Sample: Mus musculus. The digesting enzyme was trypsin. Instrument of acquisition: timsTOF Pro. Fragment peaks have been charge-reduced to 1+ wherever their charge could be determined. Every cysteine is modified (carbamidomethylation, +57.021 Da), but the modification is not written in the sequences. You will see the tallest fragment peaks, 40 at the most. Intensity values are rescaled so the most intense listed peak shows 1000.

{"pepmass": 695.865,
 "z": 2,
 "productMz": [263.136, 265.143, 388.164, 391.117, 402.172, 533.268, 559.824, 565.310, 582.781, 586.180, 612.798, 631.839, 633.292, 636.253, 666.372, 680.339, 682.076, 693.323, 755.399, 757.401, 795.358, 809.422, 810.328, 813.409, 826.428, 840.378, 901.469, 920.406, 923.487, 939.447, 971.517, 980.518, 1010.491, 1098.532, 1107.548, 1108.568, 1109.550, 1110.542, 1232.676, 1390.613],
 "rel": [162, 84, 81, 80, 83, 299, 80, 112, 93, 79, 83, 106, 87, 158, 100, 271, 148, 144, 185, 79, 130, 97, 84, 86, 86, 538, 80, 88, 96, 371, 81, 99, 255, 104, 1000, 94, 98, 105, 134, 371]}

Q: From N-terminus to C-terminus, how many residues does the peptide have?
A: Length: 12 residues.

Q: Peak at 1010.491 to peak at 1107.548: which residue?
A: Gap 97.057: proline (P), residue mass 97.053.

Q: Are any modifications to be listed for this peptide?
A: No, none.

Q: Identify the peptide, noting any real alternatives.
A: AVLPAVCFNRPF (high, 99%)

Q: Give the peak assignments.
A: 263.136 = y2 | 680.339 = y5 | 840.378 = y6 | 939.447 = y7 | 1010.491 = y8 | 1107.548 = y9